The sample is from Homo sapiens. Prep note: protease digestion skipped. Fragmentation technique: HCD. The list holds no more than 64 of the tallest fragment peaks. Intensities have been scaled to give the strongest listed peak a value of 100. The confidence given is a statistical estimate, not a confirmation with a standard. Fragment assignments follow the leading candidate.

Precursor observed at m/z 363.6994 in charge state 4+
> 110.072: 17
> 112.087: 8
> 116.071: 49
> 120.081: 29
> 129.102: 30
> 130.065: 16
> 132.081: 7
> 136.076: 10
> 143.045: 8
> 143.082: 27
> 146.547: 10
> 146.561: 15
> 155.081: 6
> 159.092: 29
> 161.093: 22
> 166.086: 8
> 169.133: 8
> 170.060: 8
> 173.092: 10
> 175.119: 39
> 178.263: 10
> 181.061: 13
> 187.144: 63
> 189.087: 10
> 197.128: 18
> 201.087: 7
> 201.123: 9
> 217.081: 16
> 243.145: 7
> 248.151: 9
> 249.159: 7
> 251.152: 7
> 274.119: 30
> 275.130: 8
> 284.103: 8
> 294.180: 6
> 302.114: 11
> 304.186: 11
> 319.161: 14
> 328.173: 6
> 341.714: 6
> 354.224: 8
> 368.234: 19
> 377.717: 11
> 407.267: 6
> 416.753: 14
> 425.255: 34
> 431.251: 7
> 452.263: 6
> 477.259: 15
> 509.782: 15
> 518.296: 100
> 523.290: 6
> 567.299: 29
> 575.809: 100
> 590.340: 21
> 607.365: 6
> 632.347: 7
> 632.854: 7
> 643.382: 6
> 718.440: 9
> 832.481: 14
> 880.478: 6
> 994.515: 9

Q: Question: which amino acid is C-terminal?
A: R (arginine).

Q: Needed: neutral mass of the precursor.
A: The neutral mass is 1450.768 Da, from (m/z − 1.00728) × 4.

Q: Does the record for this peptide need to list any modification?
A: The answer is no.

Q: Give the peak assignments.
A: {"112.087": "immonium R-NH3", "136.076": "immonium Y", "159.092": "immonium W", "161.093": "a2", "175.119": "y1", "189.087": "b2", "243.145": "internal NK", "274.119": "internal DW-CO", "302.114": "internal DW", "304.186": "y4²⁺", "368.234": "y5²⁺", "425.255": "y6²⁺", "477.259": "y3-NH3", "509.782": "y7-NH3²⁺", "518.296": "y7²⁺", "567.299": "y8-NH3²⁺", "575.809": "y8²⁺", "590.340": "y4-NH3", "607.365": "y4", "632.347": "y9²⁺", "632.854": "y9²⁺ M+1", "718.440": "y5-NH3", "832.481": "y6-NH3"}

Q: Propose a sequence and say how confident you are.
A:
- STIDWNKLYRR	firm, 99%

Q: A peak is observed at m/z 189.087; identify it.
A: m/z: 189.087 | Ion: b2 | Description: the first 2 residues (ST), charge 1+

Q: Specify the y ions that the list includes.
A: y1, y4, y5, y6, y7, y8 and y9.

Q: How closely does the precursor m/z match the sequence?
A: Against the calculated m/z of 363.6993, the error is +0.3 ppm.

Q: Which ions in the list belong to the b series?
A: b2.